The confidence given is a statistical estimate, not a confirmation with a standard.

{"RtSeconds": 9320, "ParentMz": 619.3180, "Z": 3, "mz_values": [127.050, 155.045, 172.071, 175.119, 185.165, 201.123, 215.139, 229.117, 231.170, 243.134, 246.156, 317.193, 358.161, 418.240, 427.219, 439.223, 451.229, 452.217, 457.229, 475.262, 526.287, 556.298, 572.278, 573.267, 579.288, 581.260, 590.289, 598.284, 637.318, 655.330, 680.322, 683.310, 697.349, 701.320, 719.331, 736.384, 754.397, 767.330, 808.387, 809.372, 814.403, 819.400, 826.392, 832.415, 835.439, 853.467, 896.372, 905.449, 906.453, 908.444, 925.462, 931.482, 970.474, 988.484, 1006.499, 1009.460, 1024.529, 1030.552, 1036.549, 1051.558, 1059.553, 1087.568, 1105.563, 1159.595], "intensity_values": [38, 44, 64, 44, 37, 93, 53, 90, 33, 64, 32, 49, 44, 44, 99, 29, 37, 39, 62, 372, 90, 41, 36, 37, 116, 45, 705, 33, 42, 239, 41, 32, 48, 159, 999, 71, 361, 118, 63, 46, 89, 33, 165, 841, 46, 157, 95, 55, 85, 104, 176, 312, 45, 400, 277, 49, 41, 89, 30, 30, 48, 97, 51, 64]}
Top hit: GNPTVEVEVVLEDGTAAR
Assignment confidence: confident, 99%
Calculated mass: 1854.9323 Da
Intensity explained: 69%
Bond coverage: 13 of 17
Taxon: Schaalia odontolytica
Marked peaks:
175.119: y1
246.156: y2
317.193: y3
418.240: y4
475.262: y5
590.289: y6
719.331: y7
832.415: y8
931.482: y9
1030.552: y10
1159.595: y11
172.071: b2
598.284: b6
697.349: b7
826.392: b8
925.462: b9
1024.529: b10
572.278: y6-H2O
573.267: y6-NH3
701.320: y7-H2O
814.403: y8-H2O
155.045: b2-NH3
451.229: b5-H2O
452.217: b5-NH3
581.260: b6-NH3
680.322: b7-NH3
808.387: b8-H2O
809.372: b8-NH3
201.123: internal-TV
215.139: internal-LE-CO
229.117: internal-VE
243.134: internal-LE
358.161: internal-EVE
427.219: internal-PTVE
457.229: internal-VEVE
526.287: internal-PTVEV
655.330: internal-PTVEVE

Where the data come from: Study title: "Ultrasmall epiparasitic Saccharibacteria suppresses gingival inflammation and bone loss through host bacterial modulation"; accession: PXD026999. This one is from Schaalia odontolytica. Recorded for this sample: material: cell wall; medium: brain heart infusion (BHI) broth; time: 24 h growth; extract: mutanolysin-released cell wall proteins. enzyme=trypsin. Source instrument: Orbitrap Fusion.